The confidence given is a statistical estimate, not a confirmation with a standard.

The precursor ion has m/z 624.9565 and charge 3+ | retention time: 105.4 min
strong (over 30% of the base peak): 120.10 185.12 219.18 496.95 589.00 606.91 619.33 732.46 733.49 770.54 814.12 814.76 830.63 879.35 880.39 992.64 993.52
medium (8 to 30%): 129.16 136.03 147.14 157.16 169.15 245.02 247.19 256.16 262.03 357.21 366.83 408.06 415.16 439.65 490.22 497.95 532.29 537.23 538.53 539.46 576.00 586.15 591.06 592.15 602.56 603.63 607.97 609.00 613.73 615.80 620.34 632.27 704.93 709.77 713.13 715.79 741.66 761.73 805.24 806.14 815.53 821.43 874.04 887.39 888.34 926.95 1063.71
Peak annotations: [(147.14, "y1"), (733.49, "y6"), (490.22, "b4"), (129.16, "y1-H2O"), (247.19, "a2"), (993.52, "y8 or b8"), (120.10, "imm(F)")]
Ranking:
- NC[Carbamidomethyl]SKENFLFLTPDC[Carbamidomethyl]K (0.80)

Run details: organism=Homo sapiens. Experimental condition: material: neuron-derived exosomes from blood plasma; extract: L1CAM immunocapture, S-trap tryptic digest. Enzyme: trypsin. The measurements used Orbitrap Fusion as the mass spectrometer and HCD for fragmentation. Fragment m/z values are accurate only to about 0.5.